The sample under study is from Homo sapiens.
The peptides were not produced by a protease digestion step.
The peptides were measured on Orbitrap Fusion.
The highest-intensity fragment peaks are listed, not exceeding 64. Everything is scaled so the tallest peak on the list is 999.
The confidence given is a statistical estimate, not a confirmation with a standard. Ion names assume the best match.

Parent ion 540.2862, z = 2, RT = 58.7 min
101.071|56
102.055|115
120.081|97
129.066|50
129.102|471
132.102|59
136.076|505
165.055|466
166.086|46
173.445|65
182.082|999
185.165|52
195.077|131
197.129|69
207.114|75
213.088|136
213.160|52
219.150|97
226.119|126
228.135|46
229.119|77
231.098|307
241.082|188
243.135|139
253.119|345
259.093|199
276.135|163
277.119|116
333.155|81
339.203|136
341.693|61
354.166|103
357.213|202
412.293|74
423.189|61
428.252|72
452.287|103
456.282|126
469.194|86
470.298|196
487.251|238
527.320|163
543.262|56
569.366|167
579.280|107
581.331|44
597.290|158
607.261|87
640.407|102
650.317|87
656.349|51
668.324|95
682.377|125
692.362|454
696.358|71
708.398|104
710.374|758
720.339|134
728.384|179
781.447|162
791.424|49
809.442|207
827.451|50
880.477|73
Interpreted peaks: 182.08 = y1 +Y; 253.12 = y2 +A; 708.40 = y6; 259.09 = b2 +EE; 728.38 = b6; 827.45 = b7 +V; 241.08 = b2-18; 354.17 = b3-18; 469.19 = b4-18; 597.29 = b5-18; 710.37 = b6-18; 809.44 = b7-18; 880.48 = b8-18; 102.06 = a1; 231.10 = a2; 185.17 = int IV-28; 213.16 = int IV; 229.12 = int LD; 243.14 = int EL; 357.21 = int LDK; 412.29 = int KIVA; 456.28 = int DKIV; 470.30 = int LDKI; 136.08 = immonium Y
Peptide matches:
1) EELDKIVAY (99%)
Elemental formula: C49H78N10O17
Monoisotopic mass: 1078.5546 Da
Mass error: +3.0 ppm
Backbone bonds with an ion: 5 of 8
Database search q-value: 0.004
Source protein: Transcription initiation factor TFIID subunit 2 (TAF2, Q6P1X5)
Position in protein: 397-405
Taxon: Homo sapiens